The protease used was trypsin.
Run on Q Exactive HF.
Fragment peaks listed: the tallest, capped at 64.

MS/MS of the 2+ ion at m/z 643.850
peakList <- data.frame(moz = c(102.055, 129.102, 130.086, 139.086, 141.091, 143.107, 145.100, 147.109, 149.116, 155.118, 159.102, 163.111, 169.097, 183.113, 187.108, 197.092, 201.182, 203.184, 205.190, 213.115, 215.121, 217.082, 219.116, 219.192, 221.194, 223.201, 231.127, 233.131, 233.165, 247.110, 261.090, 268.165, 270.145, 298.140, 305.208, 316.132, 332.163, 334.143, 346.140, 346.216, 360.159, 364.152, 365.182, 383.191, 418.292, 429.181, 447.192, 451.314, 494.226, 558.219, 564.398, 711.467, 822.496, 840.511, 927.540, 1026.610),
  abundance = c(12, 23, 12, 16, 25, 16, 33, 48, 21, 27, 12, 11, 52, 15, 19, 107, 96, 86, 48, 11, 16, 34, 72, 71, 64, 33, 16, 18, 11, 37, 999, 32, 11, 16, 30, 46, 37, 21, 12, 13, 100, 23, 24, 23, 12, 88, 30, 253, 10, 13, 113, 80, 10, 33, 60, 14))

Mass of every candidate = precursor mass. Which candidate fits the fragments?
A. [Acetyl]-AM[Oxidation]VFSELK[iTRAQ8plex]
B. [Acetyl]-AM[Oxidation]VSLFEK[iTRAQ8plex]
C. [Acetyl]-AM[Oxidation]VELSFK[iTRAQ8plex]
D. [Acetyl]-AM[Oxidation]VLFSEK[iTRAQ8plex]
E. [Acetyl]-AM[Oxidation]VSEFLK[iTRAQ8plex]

Chosen: E ([Acetyl]-AM[Oxidation]VSEFLK[iTRAQ8plex]). The b and y ion matches total 6 for A, 7 for B, 5 for C, 5 for D and 9 for E.

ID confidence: 0.99
Labelled peaks: 451.314 [y1], 564.398 [y2], 711.467 [y3], 840.511 [y4], 927.540 [y5], 1026.610 [y6], 261.090 [b2], 360.159 [b3], 447.192 [b4], 822.496 [y4-H2O], 197.092 [b2-CH4SO], 383.191 [b4-CH4SO], 429.181 [b4-H2O], 558.219 [b5-H2O], 332.163 [a3], 169.097 [int(VS-H2O)], 187.108 [int(VS)], 217.082 [int(SE)], 219.116 [int(M[Oxidation]V-CO)], 247.110 [int(M[Oxidation]V)], 316.132 [int(M[Oxidation]VS-H2O)], 334.143 [int(M[Oxidation]VS)], 346.140 [int(SEF-H2O)], 364.152 [int(SEF)], 102.055 [E immonium]